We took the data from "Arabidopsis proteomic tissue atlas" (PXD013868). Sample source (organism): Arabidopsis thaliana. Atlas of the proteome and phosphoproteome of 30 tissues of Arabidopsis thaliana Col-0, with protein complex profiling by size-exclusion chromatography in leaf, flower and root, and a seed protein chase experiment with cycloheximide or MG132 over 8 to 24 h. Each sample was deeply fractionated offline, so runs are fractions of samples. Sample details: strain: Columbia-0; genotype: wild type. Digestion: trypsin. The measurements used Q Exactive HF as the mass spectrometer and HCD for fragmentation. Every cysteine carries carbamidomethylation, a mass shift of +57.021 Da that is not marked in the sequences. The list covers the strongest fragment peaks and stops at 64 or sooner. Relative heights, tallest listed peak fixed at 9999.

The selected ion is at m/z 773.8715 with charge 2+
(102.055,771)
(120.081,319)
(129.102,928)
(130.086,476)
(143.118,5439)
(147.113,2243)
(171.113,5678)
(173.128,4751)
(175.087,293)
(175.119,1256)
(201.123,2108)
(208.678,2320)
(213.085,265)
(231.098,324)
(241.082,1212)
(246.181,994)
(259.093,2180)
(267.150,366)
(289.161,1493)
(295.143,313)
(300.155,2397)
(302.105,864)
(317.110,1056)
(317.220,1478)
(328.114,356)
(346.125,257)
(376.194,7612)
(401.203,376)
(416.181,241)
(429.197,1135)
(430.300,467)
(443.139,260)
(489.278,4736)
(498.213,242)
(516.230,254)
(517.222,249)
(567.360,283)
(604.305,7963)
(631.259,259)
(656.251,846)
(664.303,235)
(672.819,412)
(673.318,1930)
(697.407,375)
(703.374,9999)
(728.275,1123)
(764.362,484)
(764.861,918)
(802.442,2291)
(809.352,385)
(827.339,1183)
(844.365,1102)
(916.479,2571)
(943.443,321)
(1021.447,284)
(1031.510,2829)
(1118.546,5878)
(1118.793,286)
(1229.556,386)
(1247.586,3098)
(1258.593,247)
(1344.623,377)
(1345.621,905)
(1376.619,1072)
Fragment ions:
| m/z | ion |
|---|---|
| 102.06 | imm. E |
| 143.12 | a2 |
| 171.11 | b2 |
| 173.13 | internal IS-CO |
| 175.12 | y1 |
| 201.12 | internal IS |
| 231.10 | internal EE-CO |
| 241.08 | internal EE-H2O |
| 259.09 | internal EE |
| 289.16 | y2 |
| 300.16 | b3 |
| 317.11 | internal SDN |
| 328.11 | internal EES-H2O |
| 346.13 | internal EES |
| 376.19 | y3 |
| 401.20 | a4 |
| 429.20 | b4 |
| 489.28 | y4 |
| 516.23 | b5 |
| 604.31 | y5 |
| 631.26 | b6 |
| 703.37 | y6 |
| 728.28 | b7-NH3 |
| 764.86 | precursor-H2O 2+ |
| 802.44 | y7 |
| 827.34 | b8-NH3 |
| 844.37 | b8 |
| 916.48 | y8 |
| 943.44 | b9 |
| 1031.51 | y9 |
| 1118.55 | y10 |
| 1247.59 | y11 |
| 1376.62 | y12 |
First choice: GLEESDNVVDISNR
Confidence in the match: near certain, 99%
Next best: nothing close
PTMs: none | Chemical formula: C62H103N19O27 | Theoretical neutral mass: 1545.7271 Da | Share of listed intensity explained: 81% | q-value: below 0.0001 | Source protein: Presenilin-like protein At1g08700 (At1g08700, O64668) | Protein positions: 353-366 | Organism: Arabidopsis thaliana | Observed mass: 1545.728 Da | Stretches of unproven order: G1-L2